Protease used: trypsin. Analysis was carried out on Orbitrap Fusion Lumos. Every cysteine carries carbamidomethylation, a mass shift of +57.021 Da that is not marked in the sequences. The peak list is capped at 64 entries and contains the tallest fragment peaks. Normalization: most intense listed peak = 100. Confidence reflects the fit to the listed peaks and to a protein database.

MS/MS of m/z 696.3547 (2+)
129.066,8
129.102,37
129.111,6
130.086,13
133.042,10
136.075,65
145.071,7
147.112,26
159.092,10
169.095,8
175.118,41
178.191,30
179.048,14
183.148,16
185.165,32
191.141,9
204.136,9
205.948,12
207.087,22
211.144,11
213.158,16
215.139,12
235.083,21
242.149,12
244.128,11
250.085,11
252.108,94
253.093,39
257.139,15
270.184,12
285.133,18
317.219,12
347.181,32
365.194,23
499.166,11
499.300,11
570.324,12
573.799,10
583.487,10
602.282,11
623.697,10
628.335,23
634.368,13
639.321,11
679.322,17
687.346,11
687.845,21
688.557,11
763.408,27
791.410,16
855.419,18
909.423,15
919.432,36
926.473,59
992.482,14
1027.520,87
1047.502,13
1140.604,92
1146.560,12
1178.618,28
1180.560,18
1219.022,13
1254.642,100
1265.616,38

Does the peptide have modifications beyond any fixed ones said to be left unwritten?
No.

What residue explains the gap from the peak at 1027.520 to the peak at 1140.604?
They sit 113.084 apart, and that matches leucine or isoleucine (L/I) (residue mass 113.084).

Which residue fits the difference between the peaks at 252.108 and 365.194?
The spacing comes out at 113.086. That corresponds to leucine or isoleucine (L/I), residue mass 113.084.

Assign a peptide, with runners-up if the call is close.
1. HNLTYEFLQAR - near certain

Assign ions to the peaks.
mz,ion
1254.642,y10
252.108,b2
1140.604,y9
1027.520,y8
136.075,imm Y
926.473,y7
175.118,y1
347.181,b3-H2O
763.408,y6
365.194,b3
235.083,b2-NH3
687.845,prec-NH3++
634.368,y5
242.149,internal LQ
1146.560,b9
215.139,internal LT
687.346,prec-H2O++

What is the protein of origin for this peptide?
H(+)/Cl(-) exchange transporter 6 (CLCN6, P51797), residues 851 to 861.

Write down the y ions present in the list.
y1, y5, y6, y7, y8, y9 and y10.

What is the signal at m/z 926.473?
The m/z 926.473 peak is y7, meaning the last 7 residues (YEFLQAR), charge 1+.